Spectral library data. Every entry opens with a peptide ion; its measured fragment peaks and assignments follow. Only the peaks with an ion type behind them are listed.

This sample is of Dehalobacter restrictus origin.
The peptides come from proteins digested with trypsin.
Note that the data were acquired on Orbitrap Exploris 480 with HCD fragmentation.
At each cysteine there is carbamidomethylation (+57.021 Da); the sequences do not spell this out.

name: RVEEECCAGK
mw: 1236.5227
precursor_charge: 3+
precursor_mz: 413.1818
MZ	height	assignment
112.087	33	immonium R-NH3
120.081	14	b2-NH3++
129.102	100	y1-H2O+
130.086	39	y1-NH3+
133.043	28	immonium C(cam)
147.113	54	y1+
186.124	12	y2-H2O+
204.135	31	y2+
256.178	19	b2+
258.145	12	y3-NH3+
275.172	24	y3+
385.220	26	b3+
435.202	20	y4+
486.268	15	a4+
514.262	39	b4+
595.233	12	y5+
615.306	11	a5+
643.301	13	b5+
Posterior probability: 99%

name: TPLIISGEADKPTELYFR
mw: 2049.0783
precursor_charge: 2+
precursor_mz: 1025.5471
MZ	height	assignment
171.113	13	a2+
175.119	11	y1+
183.149	6	PL-CO internal
199.108	19	b2+
199.181	6	LI-CO internal
211.144	18	PL internal
227.176	6	LI internal
274.104	2	SGE internal
294.181	13	b3-H2O+
312.192	100	b3+
322.188	7	y2+
324.228	19	PLI internal
397.281	27	a4+
407.265	9	b4-H2O+
425.276	70	b4+
437.312	8	PLII internal
485.250	7	y3+
510.365	8	a5+
520.349	8	b5-H2O+
538.360	19	b5+
598.334	13	y4+
607.382	5	b6-H2O+
625.391	5	b6+
664.405	2	b7-H2O+
713.354	5	y12++
727.375	3	y5+
756.869	12	y13++
811.457	7	b8+
813.411	14	y14++
869.954	12	y15++
882.493	3	b9+
925.477	51	y7+
975.022	11	y17++
1016.540	8	p-H2O++
1053.572	57	y8+
1125.607	2	b11+
1168.600	17	y9+
1239.637	23	y10+
1368.679	10	y11+
1425.701	37	y12+
1494.719	2	y13-H2O+
1495.717	4	y13-NH3+
1512.733	75	y13+
1608.798	4	y14-NH3+
1625.816	47	y14+
1738.901	8	y15+
1851.994	5	y16+
Posterior probability: 99%

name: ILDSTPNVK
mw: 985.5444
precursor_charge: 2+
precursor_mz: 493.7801
MZ	height	assignment
129.102	49	y1-H2O+
130.086	28	y1-NH3+
147.113	35	y1+
199.181	93	a2+
227.176	20	b2+
246.182	6	y2+
311.172	17	PNV internal
360.224	9	y3+
440.250	13	y4-NH3+
457.277	73	y4+
485.267	10	p-NH3++
558.324	10	y5+
645.357	29	y6+
742.371	6	y7-H2O+
760.383	100	y7+
873.467	38	y8+
Posterior probability: 99%

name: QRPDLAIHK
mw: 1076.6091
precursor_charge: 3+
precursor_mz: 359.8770
MZ	height	assignment
110.071	100	immonium H
112.087	6	immonium R-NH3
129.102	74	y1-H2O+
130.086	32	y1-NH3+
147.113	80	y1+
213.087	9	PD internal
240.123	9	b4-H2O++
240.613	6	b4-NH3++
249.126	4	b4++
251.151	18	IH internal
266.162	22	y2-H2O+
268.141	24	b2-NH3+
284.172	35	y2+
285.167	4	b2+
322.188	11	AIH internal
397.258	12	y3+
435.272	17	LAIH internal
468.293	24	y4+
480.220	62	b4-NH3+
497.247	46	b4+
593.304	17	b5-NH3+
610.331	11	b5+
663.357	5	b6-H2O+
664.341	18	b6-NH3+
681.367	7	b6+
777.425	13	b7-NH3+
Posterior probability: 99%

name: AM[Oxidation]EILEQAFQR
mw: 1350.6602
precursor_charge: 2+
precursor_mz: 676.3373
MZ	height	assignment
120.081	100	immonium F
155.082	14	b2-CH4SO+
158.092	7	y1-NH3+
175.119	43	y1+
219.080	36	b2+
284.124	12	b3-CH4SO+
348.123	40	b3+
390.170	7	M[Oxidation]EI internal
433.212	9	a4+
450.246	7	y3+
461.206	9	b4+
521.283	13	y4+
644.339	8	p-CH4SO++
649.342	22	y5+
778.384	41	y6+
813.377	8	b7-H2O+
891.468	81	y7+
1004.552	31	y8+
1133.595	52	y9+
Posterior probability: 99%